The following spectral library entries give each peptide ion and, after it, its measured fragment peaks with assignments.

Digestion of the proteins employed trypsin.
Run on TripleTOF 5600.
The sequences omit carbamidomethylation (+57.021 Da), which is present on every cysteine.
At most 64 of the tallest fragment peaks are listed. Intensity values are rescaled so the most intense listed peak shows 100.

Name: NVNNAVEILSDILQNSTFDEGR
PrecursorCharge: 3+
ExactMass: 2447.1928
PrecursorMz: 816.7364
productMz: [186.124, 214.121, 229.105, 232.142, 232.868, 242.151, 300.130, 316.149, 327.891, 328.892, 343.902, 344.898, 356.910, 361.186, 399.200, 429.237, 439.918, 442.210, 452.932, 457.932, 458.930, 476.210, 496.215, 513.246, 527.240, 578.261, 582.968, 595.286, 612.311, 623.280, 641.325, 669.100, 674.101, 724.328, 741.349, 746.112, 798.398, 799.049, 799.143, 811.365, 837.407, 854.435, 908.371, 925.399, 950.504, 967.522, 1035.452, 1036.428, 1053.458, 1149.522, 1166.546, 1169.577, 1282.662, 1394.666, 1395.745, 1395.762, 1481.670, 1637.866, 2217.067, 2259.059, 2317.106, 2335.122, 2430.211, 2448.204]
rel: [11, 10, 9, 21, 6, 6, 10, 9, 26, 51, 16, 15, 18, 29, 6, 7, 13, 9, 11, 36, 100, 25, 9, 23, 10, 7, 21, 14, 24, 39, 10, 12, 20, 46, 23, 7, 11, 9, 86, 57, 19, 42, 15, 77, 12, 20, 8, 31, 68, 13, 44, 21, 40, 7, 7, 7, 10, 7, 6, 9, 9, 9, 6, 32]
ion: ["a2", "b2", null, "y2", null, "int. LQ", "int. NNA", "int. LSD", null, null, null, null, null, "y3", "int. VNNA", "int. ILSD", null, "b4", null, null, null, "y4", "b5-NH3", "b5", "y9++", null, null, "b6-NH3", "b6", "y5", null, null, null, "y6", "b7", null, null, null, null, "y7", "b8-NH3", "b8", "y8-NH3", "y8", "b9-NH3", "b9", "y9-H2O", "y9-NH3", "y9", "y10-NH3", "y10", "b11", "b12", "y12", "b13", null, "y13", "b15", "b20", null, "y21-NH3", null, null, "parent"]
Assignment confidence: firm, 99%

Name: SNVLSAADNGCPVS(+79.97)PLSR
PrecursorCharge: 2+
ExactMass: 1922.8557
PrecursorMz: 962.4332
productMz: [202.081, 262.153, 301.152, 426.252, 441.210, 462.270, 472.289, 509.263, 542.310, 554.284, 572.308, 599.224, 621.269, 624.281, 639.289, 643.325, 737.424, 758.362, 812.367, 835.411, 896.915, 929.442, 944.296, 953.936, 954.453, 995.447, 1052.408, 1052.474, 1068.541, 1069.516, 1072.441, 1089.455, 1166.524, 1183.587, 1184.553, 1254.601, 1268.575, 1281.534, 1285.577, 1325.626, 1336.543, 1352.562, 1354.606, 1412.679, 1413.641, 1423.619, 1424.562, 1492.643, 1510.630, 1731.731, 1825.894, 1888.837, 1905.869, 1923.863]
rel: [2, 1, 8, 1, 2, 5, 9, 1, 2, 3, 1, 1, 2, 1, 5, 2, 7, 1, 2, 17, 1, 2, 2, 1, 2, 2, 1, 2, 2, 1, 2, 7, 6, 2, 2, 3, 2, 6, 3, 2, 1, 6, 2, 1, 2, 3, 1, 1, 5, 1, 6, 1, 3, 100]
ion: ["b2", "y2", "b3", null, null, null, "y4", null, null, "b6-H2O", "b6", null, "y5-H2O", null, "y5", null, "y7-H3PO4", "b8", "y15++", "y7", null, "b10", null, "parent-NH3++", null, "y8", null, "y9", "y10-H3PO4", null, "b11-NH3", "b11", "y10", null, null, "y12-H3PO4", "b13-NH3", "y11", "b13", "y13-H3PO4", null, "y12", "b14-H3PO4", "y14-H3PO4", null, "y13", null, "y14-H2O", "y14", "b17-H2O", null, null, null, "parent"]
Assignment confidence: firm, 99%

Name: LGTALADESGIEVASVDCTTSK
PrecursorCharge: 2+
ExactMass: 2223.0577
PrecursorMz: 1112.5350
productMz: [168.067, 204.084, 297.191, 299.167, 314.146, 325.188, 396.188, 400.234, 402.239, 418.241, 428.257, 438.270, 440.219, 461.273, 527.310, 642.348, 711.298, 743.396, 766.330, 771.385, 816.335, 840.404, 844.446, 855.438, 860.208, 897.406, 898.377, 968.440, 969.431, 1028.542, 1067.503, 1104.034, 1157.567, 1196.564, 1256.569, 1256.638, 1309.633, 1310.653, 1311.557, 1340.393, 1366.619, 1367.657, 1414.735, 1453.658, 1484.719, 1495.794, 1513.702, 1582.666, 1697.750, 1698.717, 1768.799, 1769.739, 1769.890, 1788.800, 2224.062, 2224.694]
rel: [3, 1, 1, 1, 1, 2, 1, 3, 2, 5, 1, 1, 1, 1, 1, 1, 7, 1, 1, 1, 1, 1, 2, 3, 1, 8, 2, 5, 3, 3, 6, 3, 3, 6, 1, 3, 2, 2, 1, 1, 5, 2, 1, 2, 1, 1, 1, 2, 3, 1, 6, 1, 2, 1, 100, 3]
ion: [null, null, null, null, null, "b4-H2O", null, null, null, null, null, "b5-H2O", null, null, "b6", "b7", "y6", "a8", null, "b8", null, "b9-H2O", null, null, null, "y8", null, "y9", null, "b11", "y10", "parent-NH3++", "b12", "y11", null, "b13", "y12", null, null, null, null, null, null, "y14", null, null, null, null, "y16", null, "y17", null, null, "b18", "parent", null]
Assignment confidence: firm, 99%

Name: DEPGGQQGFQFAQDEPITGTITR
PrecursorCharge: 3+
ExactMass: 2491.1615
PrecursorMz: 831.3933
productMz: [120.081, 183.151, 200.103, 217.085, 229.143, 244.093, 245.076, 276.160, 315.121, 325.115, 340.163, 347.172, 373.129, 423.201, 444.184, 468.216, 474.226, 490.300, 533.243, 547.320, 579.243, 584.235, 585.225, 648.372, 649.360, 651.343, 712.287, 720.308, 738.328, 761.444, 796.375, 800.358, 813.333, 825.370, 841.469, 858.502, 858.509, 860.504, 891.446, 905.367, 916.383, 923.396, 969.524, 973.439, 973.957, 987.546, 1044.449, 1045.415, 1064.556, 1102.571, 1103.592, 1124.555, 1146.525, 1174.482, 1191.530, 1192.473, 1228.520, 1230.635, 1231.623, 1262.567, 1263.547, 1390.606, 1634.664, 1635.598]
rel: [4, 3, 3, 4, 3, 5, 4, 5, 7, 4, 7, 5, 6, 4, 6, 5, 8, 5, 5, 20, 4, 6, 3, 32, 7, 3, 10, 7, 4, 13, 14, 6, 7, 4, 5, 100, 19, 4, 4, 3, 7, 7, 6, 5, 5, 16, 14, 5, 3, 24, 11, 3, 5, 5, 4, 7, 4, 17, 3, 8, 4, 6, 16, 4]
ion: ["F immonium", null, "int. AQ", "a2", null, "int. QD", "b2", null, null, null, "int. PGGQ", "int. QFA", null, "int. FQF", null, null, null, "y4", null, "y5", null, "b6", null, "y6", null, "y12++", "b7", null, null, "y7", null, null, null, null, "y8-NH3", "y8", null, null, null, null, "b9", null, "y9-H2O", null, null, "y9", "b10", null, null, "y10", null, "y21++", null, "b11-NH3", "b11", null, null, "y11", null, "b12", null, "b13", "b15", null]
Assignment confidence: firm, 99%

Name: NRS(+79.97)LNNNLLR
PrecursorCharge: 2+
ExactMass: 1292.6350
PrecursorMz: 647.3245
productMz: [112.088, 120.084, 136.061, 155.120, 158.092, 175.119, 197.129, 199.138, 237.096, 254.124, 296.197, 335.104, 348.065, 358.173, 393.999, 417.135, 449.152, 449.208, 456.225, 525.262, 533.259, 555.329, 589.830, 607.339, 607.857, 629.360, 638.813, 645.289, 681.328, 726.404, 743.421, 779.326, 795.383, 848.876, 849.356, 856.505, 863.411, 864.429, 898.481, 908.484, 925.520, 926.501, 943.520, 993.559, 1004.528, 1011.557, 1021.543, 1023.482, 1023.573, 1030.422, 1057.583, 1096.502, 1195.674, 1293.471, 1293.644, 1296.573]
rel: [2, 2, 4, 2, 2, 2, 3, 3, 2, 3, 3, 2, 3, 3, 3, 2, 2, 4, 2, 2, 4, 2, 8, 14, 4, 3, 13, 4, 4, 3, 5, 2, 3, 4, 2, 7, 3, 2, 2, 2, 4, 2, 2, 2, 2, 2, 3, 1, 1, 1, 1, 1, 47, 6, 100, 1]
ion: ["R-NH3 immonium", null, null, null, "y1-NH3", "y1", null, null, null, "b2-NH3", null, null, null, null, null, null, null, null, null, null, null, null, null, null, null, "y5", "parent-NH3++", null, null, null, "y6", "b6", "b7-H3PO4", null, null, "y7", null, null, null, "b8-H3PO4", "y8-H3PO4", null, null, null, null, null, "b9-H3PO4", "y8", null, null, null, null, null, null, "parent", null]
Assignment confidence: firm, 99%